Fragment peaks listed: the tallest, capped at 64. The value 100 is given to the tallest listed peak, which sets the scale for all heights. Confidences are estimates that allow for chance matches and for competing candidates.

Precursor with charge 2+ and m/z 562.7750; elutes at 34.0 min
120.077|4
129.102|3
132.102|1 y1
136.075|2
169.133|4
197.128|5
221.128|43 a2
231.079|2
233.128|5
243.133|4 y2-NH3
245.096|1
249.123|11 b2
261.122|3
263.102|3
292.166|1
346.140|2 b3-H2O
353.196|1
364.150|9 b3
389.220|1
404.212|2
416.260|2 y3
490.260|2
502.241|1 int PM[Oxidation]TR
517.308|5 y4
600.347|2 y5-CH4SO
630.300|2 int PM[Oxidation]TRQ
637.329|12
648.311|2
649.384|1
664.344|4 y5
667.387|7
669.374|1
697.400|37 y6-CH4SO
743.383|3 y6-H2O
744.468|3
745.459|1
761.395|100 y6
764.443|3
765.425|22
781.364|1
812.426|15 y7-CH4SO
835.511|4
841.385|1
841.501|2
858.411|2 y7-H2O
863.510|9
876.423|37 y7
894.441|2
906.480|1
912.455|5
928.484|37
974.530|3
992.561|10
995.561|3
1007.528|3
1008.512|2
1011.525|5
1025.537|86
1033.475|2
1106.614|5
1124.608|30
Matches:
#1 TFDPM[Oxidation]TRQI - high
Mods: oxidation on M5
Monoisotopic mass: 1123.5332 Da
Cleavages seen: 6 of 8
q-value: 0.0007
Source protein: Mediator of RNA polymerase II transcription subunit 26 (MED26, O95402)
Location: 426-434
Organism: Homo sapiens

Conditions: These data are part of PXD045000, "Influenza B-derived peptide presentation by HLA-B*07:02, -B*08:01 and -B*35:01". Sampled organism(s): Homo sapiens. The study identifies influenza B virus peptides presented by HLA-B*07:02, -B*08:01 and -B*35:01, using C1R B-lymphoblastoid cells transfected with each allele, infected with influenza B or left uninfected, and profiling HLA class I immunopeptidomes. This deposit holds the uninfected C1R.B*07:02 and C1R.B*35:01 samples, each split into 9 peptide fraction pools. Experimental condition: strain: C1R.B*07:02; material: B-lymphoblastoid cells; genotype: transfected with HLA-B*07:02; treatment: uninfected; extract: HLA class I peptides immunopurified with W6/32 antibody; fraction: pool 7. Prep note: protease digestion skipped. Data were collected on Q Exactive.